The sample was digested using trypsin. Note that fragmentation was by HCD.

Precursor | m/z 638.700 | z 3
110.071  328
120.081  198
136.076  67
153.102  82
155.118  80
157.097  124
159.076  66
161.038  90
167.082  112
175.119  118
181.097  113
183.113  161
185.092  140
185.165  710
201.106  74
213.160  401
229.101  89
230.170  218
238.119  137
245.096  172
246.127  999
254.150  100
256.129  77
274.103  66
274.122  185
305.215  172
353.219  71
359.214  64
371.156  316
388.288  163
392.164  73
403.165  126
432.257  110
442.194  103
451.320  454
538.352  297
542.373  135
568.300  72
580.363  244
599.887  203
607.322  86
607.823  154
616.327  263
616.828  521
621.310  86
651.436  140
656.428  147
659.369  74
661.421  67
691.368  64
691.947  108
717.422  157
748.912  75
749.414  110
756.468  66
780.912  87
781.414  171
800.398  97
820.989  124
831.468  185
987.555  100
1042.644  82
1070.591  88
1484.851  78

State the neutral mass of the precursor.
In daltons, 1913.078, from (m/z − 1.00728) × 3.

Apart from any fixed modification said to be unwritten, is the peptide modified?
Yes, it is modified: carbamidomethylation on C1, a TMTpro tag on K8 and a TMTpro tag on K11.

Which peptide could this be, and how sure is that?
C(cam)IEEAIDK(tmtpro)LSK(tmtpro), 99%

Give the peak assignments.
246.127 is a2 | 274.122 is b2 | 305.215 is intact tag | 403.165 is b3 | 451.320 is y1 | 538.352 is y2 | 542.373 is y4^2 | 599.887 is y5^2 | 651.436 is y3 | 656.428 is y6^2 | 661.421 is internal IDK(tmtpro) | 691.947 is y7^2 | 756.468 is y8^2 | 820.989 is y9^2

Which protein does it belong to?
Glutamine synthetase (Glul, P15105, Mus musculus), residues 269 to 279 (shared; other genes: 1).

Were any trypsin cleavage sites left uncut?
1, C-terminal to K8.